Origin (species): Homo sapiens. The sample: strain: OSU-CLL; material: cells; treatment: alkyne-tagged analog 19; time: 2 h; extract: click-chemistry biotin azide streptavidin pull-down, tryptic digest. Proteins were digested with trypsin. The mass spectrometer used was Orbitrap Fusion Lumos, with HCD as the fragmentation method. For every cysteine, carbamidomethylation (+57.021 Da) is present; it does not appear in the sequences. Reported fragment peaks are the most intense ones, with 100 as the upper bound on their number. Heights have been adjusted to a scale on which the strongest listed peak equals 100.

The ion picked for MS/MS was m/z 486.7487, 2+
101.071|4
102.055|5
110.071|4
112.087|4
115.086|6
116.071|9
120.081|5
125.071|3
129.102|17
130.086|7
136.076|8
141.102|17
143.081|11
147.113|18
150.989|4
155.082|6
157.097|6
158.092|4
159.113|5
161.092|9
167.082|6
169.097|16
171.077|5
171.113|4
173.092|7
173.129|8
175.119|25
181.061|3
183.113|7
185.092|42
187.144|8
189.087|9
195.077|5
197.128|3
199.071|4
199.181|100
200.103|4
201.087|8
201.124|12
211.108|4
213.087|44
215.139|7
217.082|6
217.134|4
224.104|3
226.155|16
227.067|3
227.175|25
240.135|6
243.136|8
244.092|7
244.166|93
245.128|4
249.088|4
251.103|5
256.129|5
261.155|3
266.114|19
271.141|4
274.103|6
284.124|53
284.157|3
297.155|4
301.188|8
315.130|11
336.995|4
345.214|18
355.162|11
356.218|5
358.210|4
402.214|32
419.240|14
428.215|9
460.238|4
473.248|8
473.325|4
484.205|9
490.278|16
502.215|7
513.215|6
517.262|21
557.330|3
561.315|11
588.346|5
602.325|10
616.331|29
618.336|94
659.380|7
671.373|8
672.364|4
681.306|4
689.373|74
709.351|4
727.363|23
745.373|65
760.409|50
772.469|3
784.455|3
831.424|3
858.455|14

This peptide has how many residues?
Number of residues: 10.

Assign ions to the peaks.
| m/z | ion |
|---|---|
| 175.119 | y1 +R |
| 419.240 | y3 +PF |
| 490.278 | y4 +A |
| 561.315 | y5 +A |
| 618.336 | y6 +G |
| 689.373 | y7 +A |
| 760.409 | y8 +A |
| 213.087 | b2 +DP |
| 284.124 | b3 +A |
| 355.162 | b4 +A |
| 158.092 | y1-NH3 |
| 402.214 | y3-NH3 |
| 473.248 | y4-NH3 |
| 195.077 | b2-H2O |
| 266.114 | b3-H2O |
| 185.092 | a2 |
| 256.129 | a3 |
| 200.103 | internal-AAG |
| 240.135 | internal-PAA |
| 271.141 | internal-AAGA |
| 297.155 | internal-PAAG |
| 112.087 | imm. R-NH3 |
| 120.081 | imm. F |

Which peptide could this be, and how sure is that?
DPAAGAAPFR (confidence 99%)

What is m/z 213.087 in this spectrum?
The annotation at m/z 213.087 is b2, which stands for the first 2 residues (DP), charge 1+.

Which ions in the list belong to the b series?
b2, b3 and b4.

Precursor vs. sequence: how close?
Calculated m/z 486.7485 implies an error of +0.4 ppm.